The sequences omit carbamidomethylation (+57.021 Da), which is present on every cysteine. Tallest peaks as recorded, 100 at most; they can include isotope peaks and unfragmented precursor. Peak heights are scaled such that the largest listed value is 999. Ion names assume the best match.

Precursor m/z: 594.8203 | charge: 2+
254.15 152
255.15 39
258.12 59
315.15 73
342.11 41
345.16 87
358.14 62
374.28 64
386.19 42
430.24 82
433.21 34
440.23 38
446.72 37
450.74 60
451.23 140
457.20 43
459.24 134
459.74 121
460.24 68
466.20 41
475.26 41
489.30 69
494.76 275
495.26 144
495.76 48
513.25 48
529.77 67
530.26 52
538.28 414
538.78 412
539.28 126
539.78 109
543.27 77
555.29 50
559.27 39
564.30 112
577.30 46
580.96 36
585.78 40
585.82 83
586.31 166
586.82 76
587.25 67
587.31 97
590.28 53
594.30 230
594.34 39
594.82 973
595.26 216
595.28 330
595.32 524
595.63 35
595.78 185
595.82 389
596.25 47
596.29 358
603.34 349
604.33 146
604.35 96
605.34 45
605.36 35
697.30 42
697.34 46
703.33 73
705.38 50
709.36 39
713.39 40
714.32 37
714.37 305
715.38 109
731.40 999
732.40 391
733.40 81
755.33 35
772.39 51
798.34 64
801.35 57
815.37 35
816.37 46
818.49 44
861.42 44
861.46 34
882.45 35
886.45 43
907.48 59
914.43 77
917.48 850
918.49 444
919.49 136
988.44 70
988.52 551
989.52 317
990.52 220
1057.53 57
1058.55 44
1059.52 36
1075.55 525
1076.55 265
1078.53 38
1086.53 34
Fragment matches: 374.28 is y3 +VKK; 489.30 is y4 +D; 603.34 is y5 +N; 731.40 is y6 +Q; 917.48 is y7 +W; 459.24 is y7 2+; 988.52 is y8 +A; 494.76 is y8 2+; 1075.55 is y9 +S; 538.28 is y9 2+; 815.37 is b7; 914.43 is b8 +V; 713.39 is y6-H2O; 714.37 is y6-NH3; 1057.53 is y9-H2O; 529.77 is y9-NH3 2+; 254.15 is b3-H2O; 440.23 is b4-H2O; 798.34 is b7-NH3; 513.25 is b9-NH3 2+; 585.82 is parent-H2O 2+; 586.31 is parent-NH3 2+; 594.82 is parent 2+; 258.12 is int. AW; 315.15 is int. WQ; 345.16 is int. SAW; 457.20 is int. QNDV; 459.74 is y7 2+ isotope; 460.24 is y7 2+ 2nd isotope; 495.26 is y8 2+ isotope; 495.76 is y8 2+ 2nd isotope; 530.26 is y9-NH3 2+ isotope; 538.78 is y9 2+ isotope; 539.28 is y9 2+ 2nd isotope; 539.78 is y9 2+ 3rd isotope; 586.82 is parent-NH3 2+ isotope; 595.32 is parent 2+ isotope; 595.82 is parent 2+ 2nd isotope; 604.35 is y5 isotope; 605.36 is y5 2nd isotope; 715.38 is y6-NH3 isotope; 732.40 is y6 isotope; 733.40 is y6 2nd isotope; 918.49 is y7 isotope; 919.49 is y7 2nd isotope; 989.52 is y8 isotope; 990.52 is y8 2nd isotope; 1076.55 is y9 isotope
Proposed sequence: LSAWQNDVKK
Estimated confidence: very high, 99%
Alternatives: n/a
Calculated monoisotopic mass: 1187.6299 Da | Mass error: -3.2 ppm | Explained intensity: 74% | Cleavages seen: 8 of 9 | Neutral mass: 1187.626 Da | Order not fixed by the main ion series: none

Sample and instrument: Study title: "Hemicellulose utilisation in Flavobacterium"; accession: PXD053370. This sample is of Flavobacterium sp. F52 origin. Recorded for this sample: strain: DSM2064 (UW101); material: whole cells; medium: minimal A medium with xyloglucan. The digestion used trypsin. The measurements were made on Orbitrap Fusion.